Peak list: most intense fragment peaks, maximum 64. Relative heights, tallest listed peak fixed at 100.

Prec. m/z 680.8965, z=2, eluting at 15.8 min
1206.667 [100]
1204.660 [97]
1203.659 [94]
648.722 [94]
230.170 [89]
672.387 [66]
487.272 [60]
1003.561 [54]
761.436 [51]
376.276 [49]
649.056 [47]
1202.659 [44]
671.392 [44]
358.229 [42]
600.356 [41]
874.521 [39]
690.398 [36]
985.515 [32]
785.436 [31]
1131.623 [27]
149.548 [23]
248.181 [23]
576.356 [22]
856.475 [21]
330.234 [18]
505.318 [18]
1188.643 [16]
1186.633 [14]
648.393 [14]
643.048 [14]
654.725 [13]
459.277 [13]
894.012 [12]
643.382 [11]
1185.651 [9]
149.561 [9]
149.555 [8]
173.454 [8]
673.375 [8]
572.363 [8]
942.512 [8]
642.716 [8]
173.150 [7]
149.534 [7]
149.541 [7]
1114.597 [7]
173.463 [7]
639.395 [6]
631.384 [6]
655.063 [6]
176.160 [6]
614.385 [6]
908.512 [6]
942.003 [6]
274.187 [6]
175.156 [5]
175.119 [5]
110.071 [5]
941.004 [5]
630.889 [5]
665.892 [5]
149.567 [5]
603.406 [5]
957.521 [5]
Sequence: [TMT6plex]-QELANAEK[TMT6plex], probability 99%
Chemical formula: C53[13C]8H103N13[15N]2O19 | Theoretical neutral mass: 1359.7764 Da | Backbone bonds with an ion: 7 of 7 | Protein match: Dynein axonemal heavy chain 10 (DNAH10, Q8IVF4) | Measured neutral mass: 1359.778 Da
Fragment ions:
  376.276 y1
  505.318 y2
  576.356 y3
  690.398 y4
  761.436 y5
  874.521 y6
  1003.561 y7
  358.229 b1
  487.272 b2
  600.356 b3
  671.392 b4
  785.436 b5
  856.475 b6
  985.515 b7
  673.375 y4-NH3
  330.234 a1
  459.277 a2
  572.363 a3
  957.521 a7
  672.387 p-NH3++
  230.170 whole tag

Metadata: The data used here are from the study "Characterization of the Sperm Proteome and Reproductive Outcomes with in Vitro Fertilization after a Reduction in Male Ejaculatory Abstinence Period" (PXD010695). The specimen is from Homo sapiens. Proteins were digested with trypsin. The fragmentation method was HCD, and the measurements were made on Orbitrap Fusion.